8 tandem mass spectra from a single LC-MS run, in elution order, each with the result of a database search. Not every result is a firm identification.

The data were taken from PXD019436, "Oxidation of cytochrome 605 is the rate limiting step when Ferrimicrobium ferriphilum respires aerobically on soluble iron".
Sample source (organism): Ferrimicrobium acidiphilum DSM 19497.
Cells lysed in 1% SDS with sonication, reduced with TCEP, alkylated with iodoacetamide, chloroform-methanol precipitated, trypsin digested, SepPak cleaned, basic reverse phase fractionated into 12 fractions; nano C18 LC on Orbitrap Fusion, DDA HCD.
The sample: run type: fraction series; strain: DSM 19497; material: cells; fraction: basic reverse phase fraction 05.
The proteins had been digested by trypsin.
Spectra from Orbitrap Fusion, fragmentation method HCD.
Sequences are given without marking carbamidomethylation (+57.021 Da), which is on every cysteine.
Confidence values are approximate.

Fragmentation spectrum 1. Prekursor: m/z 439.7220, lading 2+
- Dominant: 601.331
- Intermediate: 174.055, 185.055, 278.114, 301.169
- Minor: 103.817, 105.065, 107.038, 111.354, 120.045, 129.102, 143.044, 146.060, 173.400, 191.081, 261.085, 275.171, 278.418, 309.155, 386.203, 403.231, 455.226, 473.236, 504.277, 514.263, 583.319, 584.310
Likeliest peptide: unidentified

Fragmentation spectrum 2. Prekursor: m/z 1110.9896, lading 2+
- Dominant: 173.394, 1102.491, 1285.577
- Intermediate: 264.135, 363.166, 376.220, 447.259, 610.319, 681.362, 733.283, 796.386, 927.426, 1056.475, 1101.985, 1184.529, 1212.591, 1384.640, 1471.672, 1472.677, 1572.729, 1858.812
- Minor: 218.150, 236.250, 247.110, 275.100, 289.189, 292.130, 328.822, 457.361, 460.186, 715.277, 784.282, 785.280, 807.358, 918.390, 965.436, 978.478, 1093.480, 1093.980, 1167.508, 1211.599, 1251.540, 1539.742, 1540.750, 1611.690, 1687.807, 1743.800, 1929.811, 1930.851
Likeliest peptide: unknown

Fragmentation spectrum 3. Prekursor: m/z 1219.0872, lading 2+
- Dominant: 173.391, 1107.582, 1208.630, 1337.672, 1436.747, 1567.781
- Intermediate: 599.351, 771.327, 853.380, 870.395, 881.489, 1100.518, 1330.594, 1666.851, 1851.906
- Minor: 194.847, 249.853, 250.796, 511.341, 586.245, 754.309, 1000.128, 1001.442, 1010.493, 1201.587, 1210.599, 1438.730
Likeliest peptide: not identified

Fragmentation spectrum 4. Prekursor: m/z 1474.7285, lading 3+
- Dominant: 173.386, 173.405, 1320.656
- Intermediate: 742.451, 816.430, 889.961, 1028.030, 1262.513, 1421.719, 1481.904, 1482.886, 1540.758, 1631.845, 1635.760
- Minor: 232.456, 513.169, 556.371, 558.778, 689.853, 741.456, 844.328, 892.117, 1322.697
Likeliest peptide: none found

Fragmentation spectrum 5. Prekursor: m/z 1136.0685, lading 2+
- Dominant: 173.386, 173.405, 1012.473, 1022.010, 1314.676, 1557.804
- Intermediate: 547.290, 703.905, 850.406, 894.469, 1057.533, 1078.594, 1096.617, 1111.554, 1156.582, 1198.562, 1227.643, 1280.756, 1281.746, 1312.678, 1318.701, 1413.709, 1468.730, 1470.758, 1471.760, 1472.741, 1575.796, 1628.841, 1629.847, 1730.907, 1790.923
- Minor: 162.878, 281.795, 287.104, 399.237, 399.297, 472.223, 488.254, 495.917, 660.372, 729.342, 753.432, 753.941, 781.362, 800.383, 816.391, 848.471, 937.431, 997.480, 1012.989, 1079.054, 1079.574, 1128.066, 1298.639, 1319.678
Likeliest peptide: not identified

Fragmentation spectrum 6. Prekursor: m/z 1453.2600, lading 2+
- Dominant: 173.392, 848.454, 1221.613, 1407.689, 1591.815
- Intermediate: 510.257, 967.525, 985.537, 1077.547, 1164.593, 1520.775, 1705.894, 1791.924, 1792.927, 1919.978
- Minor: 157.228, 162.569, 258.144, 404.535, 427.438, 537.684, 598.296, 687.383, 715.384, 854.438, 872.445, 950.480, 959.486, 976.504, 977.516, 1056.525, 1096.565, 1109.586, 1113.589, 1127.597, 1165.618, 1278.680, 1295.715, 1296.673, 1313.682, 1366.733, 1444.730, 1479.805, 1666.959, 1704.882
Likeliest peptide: no reliable match

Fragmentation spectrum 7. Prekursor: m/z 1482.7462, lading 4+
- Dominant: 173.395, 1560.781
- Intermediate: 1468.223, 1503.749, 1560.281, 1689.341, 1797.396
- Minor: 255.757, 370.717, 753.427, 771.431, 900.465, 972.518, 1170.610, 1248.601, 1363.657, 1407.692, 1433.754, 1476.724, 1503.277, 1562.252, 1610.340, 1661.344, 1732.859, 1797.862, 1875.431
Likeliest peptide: unknown

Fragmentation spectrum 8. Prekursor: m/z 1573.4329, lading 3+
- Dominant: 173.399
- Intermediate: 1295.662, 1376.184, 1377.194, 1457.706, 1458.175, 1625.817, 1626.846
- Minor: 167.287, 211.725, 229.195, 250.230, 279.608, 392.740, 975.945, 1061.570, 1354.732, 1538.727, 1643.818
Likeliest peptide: unassigned